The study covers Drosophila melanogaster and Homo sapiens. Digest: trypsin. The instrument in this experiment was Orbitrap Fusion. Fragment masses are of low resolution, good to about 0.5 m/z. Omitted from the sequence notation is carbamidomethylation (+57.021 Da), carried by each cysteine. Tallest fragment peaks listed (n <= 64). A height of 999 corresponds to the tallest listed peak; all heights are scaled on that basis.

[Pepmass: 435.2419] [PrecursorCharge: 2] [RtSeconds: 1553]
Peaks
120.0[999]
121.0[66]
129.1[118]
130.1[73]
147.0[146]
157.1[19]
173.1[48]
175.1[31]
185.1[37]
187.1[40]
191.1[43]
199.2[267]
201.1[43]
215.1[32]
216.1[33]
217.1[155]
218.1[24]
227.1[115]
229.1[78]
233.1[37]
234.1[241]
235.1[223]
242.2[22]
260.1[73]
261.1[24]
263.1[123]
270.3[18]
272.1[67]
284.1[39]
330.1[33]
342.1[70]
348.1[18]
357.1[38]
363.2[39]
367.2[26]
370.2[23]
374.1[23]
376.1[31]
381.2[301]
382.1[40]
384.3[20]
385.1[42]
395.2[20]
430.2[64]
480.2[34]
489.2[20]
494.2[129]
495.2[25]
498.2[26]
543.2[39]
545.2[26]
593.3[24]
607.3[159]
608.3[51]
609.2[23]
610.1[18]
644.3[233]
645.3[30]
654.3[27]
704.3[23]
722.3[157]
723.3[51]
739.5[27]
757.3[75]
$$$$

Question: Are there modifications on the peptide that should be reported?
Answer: Modifications to report: none.

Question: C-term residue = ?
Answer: K (lysine).

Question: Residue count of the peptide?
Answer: 7 residues.

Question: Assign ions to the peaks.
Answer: 147.0 = y1+ +K, 234.1 = y2+ +S, 381.2 = y3+ +F, 494.2 = y4+ +I, 607.3 = y5+ +L, 722.3 = y6+ +D, 263.1 = b2+ +FD, 376.1 = b3+ +L, 489.2 = b4+ +I, 129.1 = y1-H2O+, 216.1 = y2-H2O+, 217.1 = y2-NH3+, 363.2 = y3-H2O+, 704.3 = y6-H2O+, 348.1 = a3+, 382.1 = y3+ iso1, 495.2 = y4+ iso1

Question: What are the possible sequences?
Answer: FDLIFSK 99%

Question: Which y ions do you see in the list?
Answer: y1, y2, y3, y4, y5 and y6.